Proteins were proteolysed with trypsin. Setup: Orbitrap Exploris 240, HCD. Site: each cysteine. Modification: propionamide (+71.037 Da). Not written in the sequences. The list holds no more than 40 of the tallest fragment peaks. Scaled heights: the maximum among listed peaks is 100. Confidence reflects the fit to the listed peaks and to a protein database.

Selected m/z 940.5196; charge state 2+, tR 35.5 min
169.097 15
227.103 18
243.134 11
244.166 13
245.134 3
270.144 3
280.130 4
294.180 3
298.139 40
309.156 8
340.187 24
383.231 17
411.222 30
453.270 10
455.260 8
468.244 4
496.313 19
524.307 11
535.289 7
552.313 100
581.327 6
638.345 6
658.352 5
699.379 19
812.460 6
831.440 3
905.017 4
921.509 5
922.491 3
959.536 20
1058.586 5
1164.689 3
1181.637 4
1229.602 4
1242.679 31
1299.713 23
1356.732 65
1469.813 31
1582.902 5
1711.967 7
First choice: APELLGGPSVFIFPPNPK
Confidence in the match: almost certain, 99%
PTMs: none; Precursor neutral mass: 1879.025 Da; Cleavage: one end was not made by the enzyme; Order not fixed by the main ion series: P8-S9, P15-N16, P17-K18
Fragment annotation:
y5+: 552.313
y13+: 1356.732
b3+: 298.139
y14+: 1469.813
y11+: 1242.679
b4+: 411.222
PEL internal: 340.187
y12+: 1299.713
y8+: 959.536
a5+: 496.313
y6+: 699.379
PE internal: 227.103
a4+: 383.231
b2+: 169.097
y2+: 244.166
EL internal: 243.134
b5+: 524.307
PELL internal: 453.270
y4+: 455.260
PPN internal: 309.156
y16+: 1711.967
y5-NH3+: 535.289
y7+: 812.460
b7+: 638.345
b6+: 581.327
y9+: 1058.586
y15+: 1582.902
b10+: 921.509
b3-H2O+: 280.130
y17++: 905.017
b12+: 1181.637
a3+: 270.144